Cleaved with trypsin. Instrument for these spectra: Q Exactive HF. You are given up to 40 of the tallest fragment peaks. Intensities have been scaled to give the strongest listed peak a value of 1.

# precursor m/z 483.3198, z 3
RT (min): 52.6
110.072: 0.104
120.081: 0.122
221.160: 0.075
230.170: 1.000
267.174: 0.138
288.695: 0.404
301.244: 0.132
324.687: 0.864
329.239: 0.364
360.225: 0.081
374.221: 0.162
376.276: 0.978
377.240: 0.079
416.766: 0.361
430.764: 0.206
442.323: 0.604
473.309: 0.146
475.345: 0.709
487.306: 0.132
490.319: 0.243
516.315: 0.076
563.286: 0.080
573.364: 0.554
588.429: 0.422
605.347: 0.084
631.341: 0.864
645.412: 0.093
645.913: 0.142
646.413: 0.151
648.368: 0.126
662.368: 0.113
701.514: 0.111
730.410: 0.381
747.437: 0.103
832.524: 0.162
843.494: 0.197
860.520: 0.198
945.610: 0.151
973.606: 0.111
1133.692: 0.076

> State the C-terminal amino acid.
Lysine (K).

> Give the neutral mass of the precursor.
Mass (neutral) 1446.938 Da, computed as (m/z − 1.00728) × 3.

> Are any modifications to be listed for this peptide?
Yes, list a TMT 6/10/11-plex tag on the N-terminus and a TMT 6/10/11-plex tag on K8.

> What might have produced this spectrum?
[+229.1629]-FRDVIIVK[+229.1629]
Certainty: 99%
Other candidates: none

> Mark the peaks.
y1 (376.276) | y2 (475.345) | y3 (588.429) | y4 (701.514) | b1 (377.240) | b2++ (267.174) | b3 (648.368) | b3++ (324.687) | b4 (747.437) | b4++ (374.221) | b5 (860.520) | b5++ (430.764) | b6 (973.606) | b6++ (487.306) | b2-NH3 (516.315) | b3-NH3 (631.341) | b4-NH3 (730.410) | b5-NH3 (843.494) | a5 (832.524) | a6 (945.610) | imm(F) (120.081) | whole tag (230.170)

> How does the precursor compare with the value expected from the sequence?
Theoretical m/z = 483.3182, thus error = +3.3 ppm.